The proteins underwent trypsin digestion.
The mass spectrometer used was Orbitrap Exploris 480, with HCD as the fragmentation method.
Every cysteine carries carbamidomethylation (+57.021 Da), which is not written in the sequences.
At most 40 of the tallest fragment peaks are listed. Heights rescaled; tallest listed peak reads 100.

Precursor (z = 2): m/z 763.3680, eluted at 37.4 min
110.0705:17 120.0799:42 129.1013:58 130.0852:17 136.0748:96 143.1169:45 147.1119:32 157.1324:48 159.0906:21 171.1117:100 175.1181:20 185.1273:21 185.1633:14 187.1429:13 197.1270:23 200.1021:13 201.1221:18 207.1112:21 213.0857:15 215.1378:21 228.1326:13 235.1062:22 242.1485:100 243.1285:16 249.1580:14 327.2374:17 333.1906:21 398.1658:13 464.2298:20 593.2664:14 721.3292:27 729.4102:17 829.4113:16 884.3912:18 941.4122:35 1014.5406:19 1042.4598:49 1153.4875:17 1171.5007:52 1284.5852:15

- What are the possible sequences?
  VAAIETGYGAEMWK
Probability: 0.99

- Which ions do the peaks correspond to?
  129.1013: y1-H2O
130.0852: y1-NH3
136.0748: imm Y
143.1169: a2
147.1119: y1
157.1324: int AI-CO
159.0906: imm W
171.1117: b2
185.1273: int AI
242.1485: b3
333.1906: y2
464.2298: y3
593.2664: y4
721.3292: y6
884.3912: y7
941.4122: y8
1042.4598: y9
1153.4875: y10-H2O
1171.5007: y10
1284.5852: y11

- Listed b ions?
  b2 and b3.

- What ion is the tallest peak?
  Ion b2 is the peak at m/z 171.1117: the first 2 residues (VA), charge 1+.

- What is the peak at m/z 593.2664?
  What appears at m/z 593.2664 is y4, namely the last 4 residues (EMWK), charge 1+.